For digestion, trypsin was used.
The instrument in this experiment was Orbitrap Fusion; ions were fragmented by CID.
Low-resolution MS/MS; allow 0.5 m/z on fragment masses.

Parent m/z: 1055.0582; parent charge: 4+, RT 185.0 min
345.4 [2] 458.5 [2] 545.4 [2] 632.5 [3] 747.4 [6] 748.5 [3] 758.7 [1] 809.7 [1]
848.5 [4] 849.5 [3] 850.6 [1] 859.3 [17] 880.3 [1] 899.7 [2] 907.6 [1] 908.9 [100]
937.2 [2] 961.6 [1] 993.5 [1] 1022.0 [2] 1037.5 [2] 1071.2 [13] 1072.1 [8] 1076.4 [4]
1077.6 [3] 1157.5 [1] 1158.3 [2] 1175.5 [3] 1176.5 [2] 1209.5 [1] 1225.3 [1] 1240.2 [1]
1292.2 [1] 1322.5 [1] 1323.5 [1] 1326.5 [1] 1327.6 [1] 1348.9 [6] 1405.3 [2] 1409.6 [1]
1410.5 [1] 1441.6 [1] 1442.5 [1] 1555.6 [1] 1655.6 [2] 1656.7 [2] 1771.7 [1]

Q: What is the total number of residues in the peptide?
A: The peptide is 35 residues long.

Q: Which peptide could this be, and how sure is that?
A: [TMT6plex]-DDK[TMT6plex]ESAPISDTVVPEVPQLTDLSFVDITDSSIGLR - 99%

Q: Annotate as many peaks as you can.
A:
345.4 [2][?] 458.5 [2][y4] 545.4 [2][y5] 632.5 [3][y6] 747.4 [6][y7] 748.5 [3][y7 13C] 758.7 [1][?] 809.7 [1][?]
848.5 [4][y8] 849.5 [3][y8 13C] 850.6 [1][?] 859.3 [17][b12²⁺] 880.3 [1][?] 899.7 [2][?] 907.6 [1][?] 908.9 [100][b13²⁺]
937.2 [2][?] 961.6 [1][?] 993.5 [1][?] 1022.0 [2][?] 1037.5 [2][?] 1071.2 [13][b16²⁺] 1072.1 [8][?] 1076.4 [4][y10]
1077.6 [3][y10 13C] 1157.5 [1][?] 1158.3 [2][?] 1175.5 [3][?] 1176.5 [2][?] 1209.5 [1][?] 1225.3 [1][?] 1240.2 [1][?]
1292.2 [1][?] 1322.5 [1][?] 1323.5 [1][?] 1326.5 [1][?] 1327.6 [1][?] 1348.9 [6][?] 1405.3 [2][?] 1409.6 [1][?]
1410.5 [1][?] 1441.6 [1][?] 1442.5 [1][?] 1555.6 [1][?] 1655.6 [2][?] 1656.7 [2][?] 1771.7 [1][?]

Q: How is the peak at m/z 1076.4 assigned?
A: Ion: y10. m/z: 1076.4. Corresponds to the last 10 residues (DITDSSIGLR), charge 1+.

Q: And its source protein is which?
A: Fibronectin (Fn1, P11276), residues 1251 to 1285.